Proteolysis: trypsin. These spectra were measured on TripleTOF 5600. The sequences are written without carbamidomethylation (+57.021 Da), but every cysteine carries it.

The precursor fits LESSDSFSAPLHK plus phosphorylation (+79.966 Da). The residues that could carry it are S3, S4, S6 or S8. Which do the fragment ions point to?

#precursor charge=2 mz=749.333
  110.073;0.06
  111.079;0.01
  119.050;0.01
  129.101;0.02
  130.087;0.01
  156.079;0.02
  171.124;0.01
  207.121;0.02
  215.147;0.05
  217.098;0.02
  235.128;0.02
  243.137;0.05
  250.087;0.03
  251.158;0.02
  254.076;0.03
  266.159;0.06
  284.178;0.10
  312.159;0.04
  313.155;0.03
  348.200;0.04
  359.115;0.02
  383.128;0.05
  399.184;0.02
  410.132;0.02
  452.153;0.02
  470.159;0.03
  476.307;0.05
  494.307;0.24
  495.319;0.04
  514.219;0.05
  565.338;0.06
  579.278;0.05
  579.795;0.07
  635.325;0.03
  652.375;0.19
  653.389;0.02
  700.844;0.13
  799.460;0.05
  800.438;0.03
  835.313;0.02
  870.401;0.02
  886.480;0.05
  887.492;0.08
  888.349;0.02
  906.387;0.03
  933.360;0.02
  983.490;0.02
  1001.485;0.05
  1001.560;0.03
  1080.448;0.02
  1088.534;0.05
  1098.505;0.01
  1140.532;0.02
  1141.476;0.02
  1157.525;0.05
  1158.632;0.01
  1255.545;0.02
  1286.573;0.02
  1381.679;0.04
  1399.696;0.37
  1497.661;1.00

The observation of b3 at 410.132 and y10 at 1088.534 is consistent with S3 and inconsistent with S4. Ion(s) b3 at 410.132, y8 at 886.480 and y10 at 1088.534: match for S3, no match for S6. Modification at S3 explains y6 at 652.375, y8 at 886.480 and y10 at 1088.534; modification at S8 does not. The modification is placed on S3, which gives LES(ph)SDSFSAPLHK.

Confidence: 99%
Annotation: y4 = 494.307 | y5 = 565.338 | y6 = 652.375 | y7 = 799.460 | y8 = 886.480 | y10 = 1088.534 | y11 = 1255.545 | b2 = 243.137 | b3 = 410.132 | y1-18 = 129.101 | y1-17 = 130.087 | y2-18 = 266.159 | y9-18 = 983.490 | y11-98^2 = 579.278 | b3-98 = 312.159 | b4-98 = 399.184 | b5-98 = 514.219 | b9-98 = 906.387 | precursor = 1497.661 | PLH internal = 348.200 | H immonium = 110.073